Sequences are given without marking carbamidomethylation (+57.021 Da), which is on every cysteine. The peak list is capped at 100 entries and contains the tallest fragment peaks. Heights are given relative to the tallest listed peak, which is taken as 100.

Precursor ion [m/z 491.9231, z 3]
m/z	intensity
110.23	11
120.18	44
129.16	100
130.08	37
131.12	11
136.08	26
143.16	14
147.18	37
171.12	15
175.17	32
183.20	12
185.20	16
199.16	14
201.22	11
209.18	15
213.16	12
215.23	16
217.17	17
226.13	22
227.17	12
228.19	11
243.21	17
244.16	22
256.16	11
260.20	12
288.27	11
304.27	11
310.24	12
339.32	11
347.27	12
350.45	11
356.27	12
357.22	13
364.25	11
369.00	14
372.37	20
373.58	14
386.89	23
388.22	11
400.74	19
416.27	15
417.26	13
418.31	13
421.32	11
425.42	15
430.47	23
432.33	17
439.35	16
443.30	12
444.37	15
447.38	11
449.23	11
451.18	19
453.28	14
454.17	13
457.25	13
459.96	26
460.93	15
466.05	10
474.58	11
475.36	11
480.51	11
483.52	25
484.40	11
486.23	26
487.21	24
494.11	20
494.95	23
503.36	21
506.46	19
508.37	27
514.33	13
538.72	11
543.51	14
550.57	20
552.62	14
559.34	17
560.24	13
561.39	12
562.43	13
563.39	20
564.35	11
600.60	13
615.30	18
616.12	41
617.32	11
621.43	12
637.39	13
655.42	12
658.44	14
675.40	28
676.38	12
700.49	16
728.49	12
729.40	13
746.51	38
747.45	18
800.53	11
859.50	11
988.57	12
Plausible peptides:
- DKLEEIANEKER (0.99)
Explained intensity: 22% | Bond coverage: 10 of 11 | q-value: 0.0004 | Source protein: Uncharacterized protein (A0A913XD70) | Neutral mass: 1472.747 Da
Fragment matches: 175.17 y1 +R, 304.27 y2 +E, 432.33 y3 +K, 675.40 y5 +NE, 746.51 y6 +A, 859.50 y7 +I, 430.47 y7^2, 988.57 y8 +E, 494.95 y8^2, 559.34 y9^2 +E, 616.12 y10^2 +L, 244.16 b2 +DK, 357.22 b3 +L, 615.30 b5 +EE, 728.49 b6 +I, 457.25 b8^2 +AN, 226.13 b2-H2O, 676.38 y5 iso1, 747.45 y6 iso1

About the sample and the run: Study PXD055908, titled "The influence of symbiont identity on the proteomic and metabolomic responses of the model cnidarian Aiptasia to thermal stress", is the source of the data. Organism of origin: Exaiptasia diaphana. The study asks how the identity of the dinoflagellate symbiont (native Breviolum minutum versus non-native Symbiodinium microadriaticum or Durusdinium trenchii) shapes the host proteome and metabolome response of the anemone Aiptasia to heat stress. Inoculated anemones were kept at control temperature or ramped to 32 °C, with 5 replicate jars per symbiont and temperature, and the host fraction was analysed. Sample details: material: host tissue fraction (symbionts removed). Enzyme used for proteolysis: trypsin. Acquisition: HCD on Orbitrap Fusion Lumos. Fragments were measured at unit resolution, so match them within 0.5 m/z.